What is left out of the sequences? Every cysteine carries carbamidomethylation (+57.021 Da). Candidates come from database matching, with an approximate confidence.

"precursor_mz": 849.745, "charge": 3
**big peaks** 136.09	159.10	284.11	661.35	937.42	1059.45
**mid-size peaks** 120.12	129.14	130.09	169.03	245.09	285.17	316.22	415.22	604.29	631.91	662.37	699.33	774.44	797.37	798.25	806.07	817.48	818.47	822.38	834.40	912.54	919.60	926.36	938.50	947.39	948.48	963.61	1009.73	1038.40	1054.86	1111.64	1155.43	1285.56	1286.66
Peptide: SM(+15.99)GGKEDLIWELLNQAQ(+0.98)EHFGK (prob. 0.45); alternatively SM(+15.99)GGKEDLIWELLNQ(+0.98)AQEHFGK (prob. 0.10); alternatively SM(+15.99)GGKEDLIWELLN(+0.98)QAQEHFGK (prob. 0.10)
Same sequence; the site is what is uncertain.
Measured neutral mass: 2546.213 Da
Ions assigned under the best match: 817.48 = y7, 1059.45 = y9, 1285.56 = y11, 834.40 = b8, 947.39 = b9, 631.91 = b11 2+, 129.14 = y1-H2O, 130.09 = y1-NH3, 1155.43 = y10-NH3, 120.12 = imm(F), 159.10 = imm(W), 1286.66 = y11 13C

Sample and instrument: Biological source: Homo sapiens. Experimental condition: material: cerebrospinal fluid. Protein cleavage by trypsin. How were the spectra acquired? On Orbitrap Fusion Lumos, using HCD. Fragment m/z values are accurate only to about 0.5.